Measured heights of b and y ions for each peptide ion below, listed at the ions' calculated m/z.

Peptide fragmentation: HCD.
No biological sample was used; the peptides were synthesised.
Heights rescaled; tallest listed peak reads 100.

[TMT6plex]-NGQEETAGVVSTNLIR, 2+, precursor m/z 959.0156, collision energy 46
175.119   100 y1
344.213   62 b1
529.293   44 b3
401.235   38 b2
1016.485   38 b8
658.336   31 b4
787.378   25 b5
630.351   17 y12^2
288.203   14 y2
888.426   13 b6
959.463   10 b7
401.287   9 y3
1115.553   7 b9
515.330   6 y4
616.378   6 y5
703.410   5 y6
802.478   4 y7
1130.653   4 y11
958.568   3 y9
1029.605   3 y10
1214.621   2 b10
1259.695   2 y12
901.547   1 y8

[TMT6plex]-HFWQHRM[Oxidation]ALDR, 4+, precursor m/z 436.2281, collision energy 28
367.229   100 b1
521.764   69 y8^2
457.735   51 y7^2
514.298   46 b2
459.228   36 y10^3
350.692   33 b3^2
175.119   31 y1
614.804   31 y9^2
184.118   15 b1^2
389.205   15 y6^2
414.721   15 b4^2
410.205   13 y9^3
374.537   8 b6^3
474.267   8 y4
688.338   8 y10^2
700.377   8 b3
257.652   5 b2^2
403.230   5 y3
423.548   5 b7^3
483.251   5 b5^2
290.146   3 y2
305.492   3 y7^3
447.228   3 b8^3
621.302   3 y5
828.435   3 b4

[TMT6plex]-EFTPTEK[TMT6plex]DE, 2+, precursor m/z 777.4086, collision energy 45
359.213   100 b1
506.281   48 b2
607.329   25 b3
620.345   16 y3
947.488   15 y6
749.388   7 y4
850.436   4 y5
805.429   3 b5
1048.536   3 y7
704.382   2 b4
934.472   2 b6
703.882   1 b8^2

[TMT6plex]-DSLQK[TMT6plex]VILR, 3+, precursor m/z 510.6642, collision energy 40
515.818   100 b5^2
175.119   88 y1
565.353   75 b6^2
593.398   41 y8^2
621.895   33 b7^2
678.437   24 b8^2
345.197   23 b1
545.313   23 b3
432.229   22 b2
673.372   16 b4
288.203   9 y2
401.287   8 y3
500.355   7 y4
549.882   5 y7^2
493.340   4 y6^2
857.613   2 y5
985.672   2 y6
1129.698   2 b6

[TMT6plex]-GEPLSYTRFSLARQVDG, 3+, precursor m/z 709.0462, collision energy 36
684.361   100 b10^2
416.234   42 b2
855.452   33 y15^2
713.403   25 b5
626.371   22 b4
776.422   19 b12^2
740.904   18 b11^2
845.448   18 y8
567.311   16 b8^2
992.516   16 y9
513.287   11 b3
645.331   11 y6
876.466   10 b6
191.066   8 y2
574.294   6 y5
758.416   6 y7
854.473   6 b13^2
977.514   6 b7
287.192   4 b1
625.336   3 y11^2
418.193   2 y4

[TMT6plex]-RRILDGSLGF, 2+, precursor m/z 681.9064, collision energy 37
442.287   100 b5^2
599.367   15 b9^2
166.086   11 y1
223.108   9 y2
514.314   8 b7^2
470.798   6 b6^2
570.856   4 b8^2
977.541   4 y9
386.271   3 b1
542.372   2 b2
336.192   1 y3
883.568   1 b5
940.589   1 b6

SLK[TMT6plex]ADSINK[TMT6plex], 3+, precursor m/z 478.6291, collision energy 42
490.319   100 y2
376.276   52 y1
558.381   30 b3
744.445   23 b5
690.435   16 y4
201.123   14 b2
603.403   13 y3
279.694   6 b3^2
805.462   6 y5
617.382   5 y7^2
629.418   4 b4
831.477   4 b6

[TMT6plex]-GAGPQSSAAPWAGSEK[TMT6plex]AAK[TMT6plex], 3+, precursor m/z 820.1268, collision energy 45
415.250   100 b3
885.463   57 b8
814.426   49 b7
956.500   47 b9
358.229   42 b2
640.362   41 b5
287.192   38 b1
376.276   34 y1
518.350   27 y3
727.394   27 b6
447.313   25 y2
1148.704   16 y7
751.940   14 y10^2
1219.741   14 y8
875.608   12 y4
1502.873   9 y10
574.856   8 y7^2
438.308   7 y4^2
512.303   6 b4
703.414   6 y9^2
546.345   5 y6^2
610.374   5 y8^2
1004.650   5 y5
1091.682   5 y6
1405.820   4 y9
502.829   3 y5^2
1239.632   3 b11
1310.669   2 b12

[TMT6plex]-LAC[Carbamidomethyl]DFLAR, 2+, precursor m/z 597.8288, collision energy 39
689.349   100 b4
506.309   75 y4
175.119   68 y1
836.417   40 b5
343.254   26 b1
852.403   23 y7
414.291   19 b2
949.501   16 b6
1020.539   12 b7
574.322   8 b3
246.156   7 y2
781.366   7 y6
359.240   5 y3
621.336   4 y5

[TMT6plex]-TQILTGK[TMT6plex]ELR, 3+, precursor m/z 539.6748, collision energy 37
665.411   100 b8^2
288.203   86 y2
175.119   53 y1
459.276   43 b2
572.361   43 b3
721.953   36 b9^2
643.903   24 y9^2
685.445   19 b4
331.218   14 b1
600.889   14 b7^2
932.573   13 y6
1045.657   11 y7
579.874   10 y8^2
466.790   7 y6^2
523.332   7 y7^2
416.266   6 y5^2
831.525   6 y5
786.492   4 b5
1158.741   4 y8
417.246   3 y3
843.514   3 b6